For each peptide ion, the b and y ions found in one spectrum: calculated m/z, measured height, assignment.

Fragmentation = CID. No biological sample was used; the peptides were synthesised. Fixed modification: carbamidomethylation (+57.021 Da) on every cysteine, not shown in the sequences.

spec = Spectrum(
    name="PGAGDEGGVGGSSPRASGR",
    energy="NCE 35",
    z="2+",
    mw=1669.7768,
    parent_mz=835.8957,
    mass=[390.210, 398.167, 466.239, 515.773, 527.210, 572.794, 637.316, 641.253, 643.363, 676.813, 694.829, 723.340, 730.395, 740.321, 748.840, 758.859, 787.369, 797.342, 817.427, 931.470, 941.396, 1087.560, 1144.582, 1273.624, 1281.582],
    ab=[4, 5, 2, 1, 2, 24, 100, 1, 6, 1, 3, 4, 2, 6, 4, 6, 4, 5, 2, 3, 2, 1, 4, 4, 3],
    assignment=["y4", "b5", "y10(2+)", "y11(2+)", "b6", "y13(2+)", "y14(2+)", "b8", "y6", "b16(2+)", "y15(2+)", "y16(2+)", "y7", "b9", "b18(2+)", "y17(2+)", "y18(2+)", "b10", "y8", "y10", "b12", "y12", "y13", "y14", "b15"]
)

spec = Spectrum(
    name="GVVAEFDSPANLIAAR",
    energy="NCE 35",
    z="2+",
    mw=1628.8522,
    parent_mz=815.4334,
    mass=[246.156, 256.166, 317.193, 327.203, 430.277, 456.245, 456.767, 514.280, 543.361, 587.814, 603.314, 652.336, 657.404, 687.854, 718.341, 728.441, 737.388, 805.373, 825.494, 902.425, 912.526, 973.463, 1027.553, 1087.505, 1174.621, 1200.589, 1303.664, 1313.674, 1374.701, 1384.711, 1455.748],
    ab=[5, 3, 39, 6, 25, 20, 3, 5, 14, 3, 28, 3, 10, 22, 35, 9, 22, 39, 100, 2, 79, 6, 89, 6, 78, 21, 25, 45, 11, 16, 14],
    assignment=["y2", "b3", "y3", "b4", "y4", "b5", "y9(2+)", "y10(2+)", "y5", "y11(2+)", "b6", "y12(2+)", "y6", "y13(2+)", "b7", "y7", "y14(2+)", "b8", "y8", "b9", "y9", "b10", "y10", "b11", "y11", "b12", "y12", "b13", "y13", "b14", "b15"]
)

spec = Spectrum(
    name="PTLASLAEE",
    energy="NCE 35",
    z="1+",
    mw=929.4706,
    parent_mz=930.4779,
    mass=[312.192, 348.140, 383.229, 461.224, 470.261, 548.256, 583.345, 619.293, 654.382, 732.377, 783.425, 833.425],
    ab=[5, 2, 24, 2, 10, 11, 38, 10, 54, 11, 100, 2],
    assignment=["b3", "y3", "b4", "y4", "b5", "y5", "b6", "y6", "b7", "y7", "b8", "y8"]
)

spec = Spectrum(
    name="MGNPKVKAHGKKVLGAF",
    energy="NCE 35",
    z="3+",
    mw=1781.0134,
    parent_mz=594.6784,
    mass=[237.123, 303.112, 407.229, 478.787, 482.263, 506.297, 510.774, 514.306, 528.260, 574.821, 578.353, 627.328, 627.888, 634.392, 638.869, 688.403, 691.935, 740.462, 744.945, 755.423, 762.487, 773.456, 797.483, 808.974, 819.509, 826.460, 956.568, 1027.605],
    ab=[4, 10, 4, 20, 27, 4, 6, 10, 4, 8, 8, 10, 6, 4, 4, 12, 8, 100, 41, 8, 4, 26, 4, 31, 20, 35, 4, 2],
    assignment=["y2", "b3", "y4", "y9(2+)", "b9(2+)", "y5", "b10(2+)", "y10(2+)", "b5", "b11(2+)", "y11(2+)", "b6", "y12(2+)", "y6", "b12(2+)", "b13(2+)", "y13(2+)", "y14(2+)", "b14(2+)", "b7", "y7", "b15(2+)", "y15(2+)", "b16(2+)", "y8", "b8", "y9", "y10"]
)

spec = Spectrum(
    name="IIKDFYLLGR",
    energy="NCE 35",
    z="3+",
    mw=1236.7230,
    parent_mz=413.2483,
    mass=[173.116, 175.119, 227.175, 229.658, 232.140, 309.186, 311.190, 345.224, 355.270, 384.724, 390.718, 447.260, 458.309, 470.297, 503.802, 506.285, 562.827, 617.366, 621.372, 780.429, 893.513],
    ab=[6, 3, 14, 12, 51, 1, 4, 100, 3, 6, 37, 45, 49, 2, 17, 77, 30, 4, 2, 27, 15],
    assignment=["y3(2+)", "y1", "b2", "y4(2+)", "y2", "b5(2+)", "y5(2+)", "y3", "b3", "y6(2+)", "b6(2+)", "b7(2+)", "y4", "b4", "b8(2+)", "y8(2+)", "y9(2+)", "b5", "y5", "b6", "b7"]
)

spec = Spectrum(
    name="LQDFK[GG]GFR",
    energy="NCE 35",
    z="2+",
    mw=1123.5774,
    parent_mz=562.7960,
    mass=[175.119, 242.150, 322.187, 357.177, 379.209, 384.711, 442.225, 504.245, 506.254, 621.347, 746.383, 768.415, 803.405, 883.442, 950.473, 1011.501],
    ab=[4, 23, 5, 12, 31, 2, 4, 4, 19, 16, 14, 22, 3, 100, 7, 2],
    assignment=["y1", "b2", "y2", "b3", "y3", "y5(2+)", "y6(2+)", "b4", "y7(2+)", "y4", "b5", "y5", "b6", "y6", "b7", "y7"]
)

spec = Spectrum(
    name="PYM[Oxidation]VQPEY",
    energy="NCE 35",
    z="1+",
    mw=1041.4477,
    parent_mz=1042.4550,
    mass=[311.124, 408.159, 507.227, 536.235, 635.286, 732.339, 782.339, 861.381],
    ab=[2, 31, 17, 7, 100, 4, 2, 19],
    assignment=["y2", "b3", "b4", "y4", "b5", "b6", "y6", "b7"]
)

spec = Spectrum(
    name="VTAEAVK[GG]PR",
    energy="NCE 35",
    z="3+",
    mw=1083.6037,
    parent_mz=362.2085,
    mass=[136.589, 175.119, 201.123, 257.658, 272.172, 307.193, 342.711, 401.203, 407.233, 442.751, 472.240, 493.275, 514.310, 571.309, 613.378, 684.415, 813.458],
    ab=[4, 2, 29, 19, 94, 11, 22, 4, 11, 100, 19, 68, 27, 15, 11, 8, 2],
    assignment=["y2(2+)", "y1", "b2", "y3(2+)", "y2", "y4(2+)", "y5(2+)", "b4", "y6(2+)", "y7(2+)", "b5", "y8(2+)", "y3", "b6", "y4", "y5", "y6"]
)

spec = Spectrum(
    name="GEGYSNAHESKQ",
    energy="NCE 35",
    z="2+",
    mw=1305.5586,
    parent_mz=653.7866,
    mass=[244.093, 275.171, 362.203, 407.156, 450.712, 473.188, 491.246, 516.705, 532.244, 560.755, 580.752, 608.231, 628.305, 699.342, 813.385, 816.327, 900.417, 945.370, 1032.402, 1120.502, 1160.497],
    ab=[8, 8, 32, 8, 4, 20, 68, 8, 28, 96, 100, 8, 32, 8, 20, 40, 48, 60, 28, 12, 48],
    assignment=["b3", "y2", "y3", "b4", "y8(2+)", "b9(2+)", "y4", "b10(2+)", "y9(2+)", "y10(2+)", "b11(2+)", "b6", "y5", "y6", "y7", "b8", "y8", "b9", "b10", "y10", "b11"]
)

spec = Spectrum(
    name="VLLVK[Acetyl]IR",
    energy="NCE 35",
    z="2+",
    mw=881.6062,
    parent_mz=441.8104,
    mass=[175.119, 213.160, 288.203, 326.244, 335.734, 354.755, 392.276, 425.312, 458.309, 557.377, 595.418, 670.461, 708.502, 783.545],
    ab=[7, 40, 7, 20, 50, 1, 5, 40, 32, 39, 5, 100, 5, 3],
    assignment=["y1", "b2", "y2", "b3", "y5(2+)", "b6(2+)", "y6(2+)", "b4", "y3", "y4", "b5", "y5", "b6", "y6"]
)